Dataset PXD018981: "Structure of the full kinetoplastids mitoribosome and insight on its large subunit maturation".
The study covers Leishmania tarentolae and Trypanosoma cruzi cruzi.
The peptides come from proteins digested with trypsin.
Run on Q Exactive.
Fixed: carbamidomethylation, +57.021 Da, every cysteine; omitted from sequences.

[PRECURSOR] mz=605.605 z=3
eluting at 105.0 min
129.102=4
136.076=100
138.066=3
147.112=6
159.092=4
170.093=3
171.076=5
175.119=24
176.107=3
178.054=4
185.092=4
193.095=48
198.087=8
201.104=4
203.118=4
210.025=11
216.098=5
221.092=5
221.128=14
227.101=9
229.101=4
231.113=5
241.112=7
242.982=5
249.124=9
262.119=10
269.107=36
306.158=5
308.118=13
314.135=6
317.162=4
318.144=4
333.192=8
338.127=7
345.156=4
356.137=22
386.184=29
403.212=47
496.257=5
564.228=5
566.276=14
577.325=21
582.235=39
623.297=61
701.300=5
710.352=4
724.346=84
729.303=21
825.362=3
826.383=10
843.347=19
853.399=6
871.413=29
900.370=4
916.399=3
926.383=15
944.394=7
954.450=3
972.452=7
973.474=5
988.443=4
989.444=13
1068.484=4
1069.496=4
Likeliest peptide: HMSPEFNTFTGYPMR
Confidence: 99%
Modified residues: none
Molecular formula: C81H115N21O23S2
Cleavages seen: 13 of 14
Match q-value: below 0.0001
Observed mass: 1813.793 Da
Ions assigned:
immonium Y 136.076
y(6) 724.346
y(5) 623.297
int. GY-CO 193.095
y(3) 403.212
b(5) 582.235
b(2) 269.107
y(7) 871.413
y(3)-NH3 386.184
y(1) 175.119
b(3) 356.137
b(6) 729.303
b(7) 843.347
b(8)-H2O 926.383
int. TF-CO 221.128
y(4) 566.276
int. FN 262.119
b(4)++ 227.101
int. TF 249.124
int. NT-H2O 198.087
a(2) 241.112
b(3)-H2O 338.127
b(8) 944.394
int. SPE 314.135
y(7)-H2O 853.399
b(5)-H2O 564.228
int. GY 221.092
int. TF-H2O 231.113
int. NT 216.098
y(2) 306.158
int. PM 229.101
y(9)-H2O 13C 1069.496
y(9)-H2O 1068.484
int. SP 185.092
int. PM-CO 201.104
int. GYP 318.144
y(8)-H2O 954.450
a(8) 916.399